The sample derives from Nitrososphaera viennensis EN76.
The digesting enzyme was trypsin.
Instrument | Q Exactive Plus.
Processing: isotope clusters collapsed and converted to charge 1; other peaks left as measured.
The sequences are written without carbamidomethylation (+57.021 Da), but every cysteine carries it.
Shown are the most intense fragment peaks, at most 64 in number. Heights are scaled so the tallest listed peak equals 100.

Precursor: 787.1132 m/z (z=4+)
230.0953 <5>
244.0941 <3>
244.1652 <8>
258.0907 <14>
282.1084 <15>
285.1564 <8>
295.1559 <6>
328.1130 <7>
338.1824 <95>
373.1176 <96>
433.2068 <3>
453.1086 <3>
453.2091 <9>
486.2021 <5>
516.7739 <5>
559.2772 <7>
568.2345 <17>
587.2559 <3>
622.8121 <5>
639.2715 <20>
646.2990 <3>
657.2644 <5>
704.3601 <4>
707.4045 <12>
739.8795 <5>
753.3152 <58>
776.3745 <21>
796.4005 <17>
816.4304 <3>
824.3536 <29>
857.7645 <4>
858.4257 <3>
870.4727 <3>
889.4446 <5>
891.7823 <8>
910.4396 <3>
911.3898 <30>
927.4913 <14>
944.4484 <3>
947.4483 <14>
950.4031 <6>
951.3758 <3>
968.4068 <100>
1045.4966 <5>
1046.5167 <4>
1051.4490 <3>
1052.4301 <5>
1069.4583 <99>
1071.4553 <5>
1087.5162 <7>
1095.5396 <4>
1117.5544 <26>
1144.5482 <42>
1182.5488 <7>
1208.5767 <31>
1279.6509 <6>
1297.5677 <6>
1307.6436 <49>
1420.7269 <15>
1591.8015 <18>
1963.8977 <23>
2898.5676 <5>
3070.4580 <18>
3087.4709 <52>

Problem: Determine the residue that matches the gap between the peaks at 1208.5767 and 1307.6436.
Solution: The gap comes to 99.0669. The residue that fits is valine (V), residue mass 99.0684.

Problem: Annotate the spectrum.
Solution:
968.4068,y9
1069.4583,y10
373.1176,int PCD
338.1824,y2
753.3152,y6
1307.6436,b11
1208.5767,b10
911.3898,y8
824.3536,y7
1963.8977,b17
776.3745,b6
639.2715,y5
1591.8015,b14
796.4005,b14++
568.2345,y4
1420.7269,b12
258.0907,int PC
453.2091,y3
285.1564,int IGN
1182.5488,y11
950.4031,y9-H2O
1297.5677,y12
1279.6509,a11
230.0953,int PC-CO
1052.4301,y10-NH3
486.2021,int PCDI
951.3758,y9-NH3
433.2068,int YPAT
1051.4490,y10-H2O

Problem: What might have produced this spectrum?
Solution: AFKEHYPATYVIGNPCDITGSANADDYR
Match confidence: 99%

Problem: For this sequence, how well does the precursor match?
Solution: The expected m/z is 787.1135, making the error -0.3 ppm.

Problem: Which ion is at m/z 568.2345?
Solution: mz=568.2345; ion=y4; description=the last 4 residues (DDYR), charge 1+

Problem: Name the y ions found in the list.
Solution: y2, y3, y4, y5, y6, y7, y8, y9, y10, y11 and y12.

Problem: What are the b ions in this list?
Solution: b6, b10, b11, b12, b14 and b17.